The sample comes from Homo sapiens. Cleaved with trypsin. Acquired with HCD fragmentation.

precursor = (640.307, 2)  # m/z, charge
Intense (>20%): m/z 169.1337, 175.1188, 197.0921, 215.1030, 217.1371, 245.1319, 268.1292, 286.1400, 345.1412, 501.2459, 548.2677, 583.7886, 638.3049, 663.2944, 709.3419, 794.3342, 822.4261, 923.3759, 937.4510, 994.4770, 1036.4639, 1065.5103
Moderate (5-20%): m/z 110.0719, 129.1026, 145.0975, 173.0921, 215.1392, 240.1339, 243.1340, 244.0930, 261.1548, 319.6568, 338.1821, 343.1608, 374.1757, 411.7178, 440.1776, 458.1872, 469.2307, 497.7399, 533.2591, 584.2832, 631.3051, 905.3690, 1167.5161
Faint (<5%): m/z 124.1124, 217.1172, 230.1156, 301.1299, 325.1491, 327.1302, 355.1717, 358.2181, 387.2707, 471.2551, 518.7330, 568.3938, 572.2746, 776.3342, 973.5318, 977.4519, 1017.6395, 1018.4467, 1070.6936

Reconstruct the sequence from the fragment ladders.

The precursor's neutral mass is 1278.599 Da, given m/z 640.307 and charge 2+.

Take water plus a proton (19.018) as the start and read the y series from the C-terminus:
y1 175.1188: +156.1010 = R
y2 338.1821: +163.0633 = Y
y3 501.2459: +163.0638 = Y
y4 638.3049: +137.0590 = H
y5 709.3419: +71.0370 = A
y6 822.4261: +113.0842 = L/I
y7 937.4510: +115.0249 = D
y8 994.4770: +57.0260 = G
y9 1065.5103: +71.0333 = A
Mass difference, last y ion to MH+: 214.10 = a gap that could be D + V

The b series goes from the N-terminus, and its starting value is a proton (1.007):
b2 215.1030: +214.0957 = a gap that could be D + V
b3 286.1400: +71.0370 = A
b4 343.1608: +57.0208 = G
b5 458.1872: +115.0264 = D

That gives [214.0957]AGDLAHYYR; these steps do not settle the rest. Leu and Ile weigh the same, so both are written L.

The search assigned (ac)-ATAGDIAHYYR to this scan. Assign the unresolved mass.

(ac)-AT weighs 214.095, for the gap of 214.0957.
The whole peptide comes to 1278.599 Da, against 1278.599 measured.

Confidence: very strong, 99%
Peaks accounted for:
ion	m/z
imm H	110.0719
int. TA-28	145.0975
int. TA	173.0921
y1	175.1188
b2-18	197.0921
b2	215.1030
int. TAG	230.1156
int. AGD	244.0930
b3-18	268.1292
b3	286.1400
int. HY	301.1299
b4-18	325.1491
y2	338.1821
b4	343.1608
int. TAGD	345.1412
y5^2	355.1717
y6^2	411.7178
b5-18	440.1776
b5	458.1872
y7^2	469.2307
y8^2	497.7399
y3	501.2459
y9^2	533.2591
y10^2	583.7886
prec-18^2	631.3051
y4	638.3049
y5	709.3419
y6	822.4261
y7	937.4510
y8-17	977.4519
y8	994.4770
y9	1065.5103